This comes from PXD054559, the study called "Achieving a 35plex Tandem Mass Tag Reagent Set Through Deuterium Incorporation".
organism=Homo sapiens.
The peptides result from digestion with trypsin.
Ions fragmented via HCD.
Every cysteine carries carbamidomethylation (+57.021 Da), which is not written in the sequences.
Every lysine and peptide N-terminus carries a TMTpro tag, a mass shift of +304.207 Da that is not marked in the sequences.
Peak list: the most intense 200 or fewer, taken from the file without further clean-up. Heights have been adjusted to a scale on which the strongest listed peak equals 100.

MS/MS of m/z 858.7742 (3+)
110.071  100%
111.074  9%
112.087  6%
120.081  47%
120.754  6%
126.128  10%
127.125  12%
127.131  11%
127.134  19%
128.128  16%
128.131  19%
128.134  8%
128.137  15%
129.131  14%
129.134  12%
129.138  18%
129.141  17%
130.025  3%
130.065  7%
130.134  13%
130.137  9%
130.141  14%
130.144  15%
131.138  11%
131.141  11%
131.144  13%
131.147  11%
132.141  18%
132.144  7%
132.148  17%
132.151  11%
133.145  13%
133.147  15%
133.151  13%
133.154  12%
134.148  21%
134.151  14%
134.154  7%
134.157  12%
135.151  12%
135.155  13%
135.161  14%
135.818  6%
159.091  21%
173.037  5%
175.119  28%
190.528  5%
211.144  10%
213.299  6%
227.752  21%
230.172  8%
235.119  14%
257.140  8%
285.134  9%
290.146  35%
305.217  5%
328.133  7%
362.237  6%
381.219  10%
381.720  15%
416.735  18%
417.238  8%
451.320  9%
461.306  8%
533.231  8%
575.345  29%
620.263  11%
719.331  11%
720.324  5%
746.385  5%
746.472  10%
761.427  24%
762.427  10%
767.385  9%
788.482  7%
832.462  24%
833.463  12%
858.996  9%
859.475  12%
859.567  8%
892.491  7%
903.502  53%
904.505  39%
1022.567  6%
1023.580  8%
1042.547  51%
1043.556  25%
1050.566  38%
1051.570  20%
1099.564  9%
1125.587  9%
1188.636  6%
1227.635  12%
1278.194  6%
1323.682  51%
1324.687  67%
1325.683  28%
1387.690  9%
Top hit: GVNWAAFHPTM[Oxidation]PLIVSGADDR
Chance of being right: 99%
Mass error: -0.5 ppm | Matched intensity: 84% | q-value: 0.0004 | Organism: Homo sapiens | Measured neutral mass: 2573.301 Da
Interpreted peaks: immonium H = 110.071, y_13-CH4SO iso1 = 1324.687, b_6 = 903.502, y_13-CH4SO = 1323.682, y_10 = 1042.547, immonium F = 120.081, b_6 iso1 = 904.505, b_7 = 1050.566, y_2 = 290.146, b_3 = 575.345, y_1 = 175.119, y_13-CH4SO iso2 = 1325.683, y_10 iso1 = 1043.556, b_4 = 761.427, b_5 = 832.462, reporter = 134.148, immonium W = 159.091, b_7 iso1 = 1051.570, reporter = 127.134, reporter = 128.131, reporter = 132.141, reporter = 129.138, reporter = 129.141, reporter = 132.148, reporter = 128.128, reporter = 128.137, reporter = 130.144, reporter = 133.147, int. HP = 235.119, reporter = 135.161, reporter = 129.131, reporter = 134.151, reporter = 130.141, reporter = 135.155, reporter = 130.134, reporter = 133.151, reporter = 133.145, reporter = 131.144, reporter = 134.157, reporter = 129.134, reporter = 127.125, b_5 iso1 = 833.463, reporter = 135.151, reporter = 133.154, reporter = 131.141, reporter = 132.151, y_6 = 620.263, y_7 = 719.331, reporter = 131.147, reporter = 127.131, reporter = 131.138, b_4 iso1 = 762.427, int. PL = 211.144, reporter = 126.128, immonium H iso1 = 111.074, reporter = 130.137, y_11-CH4SO = 1125.587, int. FH = 285.134, y_13 = 1387.690, y_5 = 533.231, reporter = 128.134, b_2 = 461.306, a_7 iso1 = 1023.580, int. FH-CO = 257.140, reporter = 134.154, reporter = 132.144, a_7 = 1022.567, immonium R-NH3 = 112.087, b_1 = 362.237